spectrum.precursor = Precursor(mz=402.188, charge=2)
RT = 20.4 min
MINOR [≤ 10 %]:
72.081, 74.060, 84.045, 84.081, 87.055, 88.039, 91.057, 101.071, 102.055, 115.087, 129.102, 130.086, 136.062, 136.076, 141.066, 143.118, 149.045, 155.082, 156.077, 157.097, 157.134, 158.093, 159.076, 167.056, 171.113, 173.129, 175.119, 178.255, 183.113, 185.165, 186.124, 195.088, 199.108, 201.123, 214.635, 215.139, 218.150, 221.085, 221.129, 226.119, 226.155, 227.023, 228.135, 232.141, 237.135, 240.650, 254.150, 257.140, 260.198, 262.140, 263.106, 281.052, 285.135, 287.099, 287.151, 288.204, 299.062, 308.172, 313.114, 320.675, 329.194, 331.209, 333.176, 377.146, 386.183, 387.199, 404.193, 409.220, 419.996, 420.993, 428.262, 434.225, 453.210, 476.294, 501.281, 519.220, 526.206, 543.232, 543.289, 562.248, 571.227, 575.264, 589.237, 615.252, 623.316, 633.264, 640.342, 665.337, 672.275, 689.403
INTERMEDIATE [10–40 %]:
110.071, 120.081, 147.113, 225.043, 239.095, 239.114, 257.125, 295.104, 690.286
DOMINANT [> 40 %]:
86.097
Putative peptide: LGNDFHT, 0.98
Formula: C35H50N10O12
Monoisotopic mass: 802.3610 Da
Bond coverage: 5 of 6
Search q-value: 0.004
Source protein: Small ribosomal subunit protein eS17 (RPS17, P08708)
Location: 24-30
Order taken from the database: H6-T7
Peak annotations: {"L/I immonium": 86.097, "H immonium": 110.071, "F immonium": 120.081, "y2": 257.125, "y6": 690.286, "y2-H2O": 239.114, "a2": 143.118, "y6-H2O": 672.275, "internal FH": 285.135, "b2": 171.113, "T immonium": 74.060, "y3-H2O": 386.183, "internal GND": 287.099, "y3": 404.193, "N immonium": 87.055, "D immonium": 88.039, "y5": 633.264, "y4": 519.220, "y1-H2O": 102.055, "y5-H2O": 615.252, "internal NDF": 377.146, "internal FH-CO": 257.140}

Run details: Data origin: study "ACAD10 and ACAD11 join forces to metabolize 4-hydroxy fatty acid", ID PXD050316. The sample was obtained from Homo sapiens. Cleavage enzyme: trypsin. Acquisition: HCD on Orbitrap Fusion Lumos.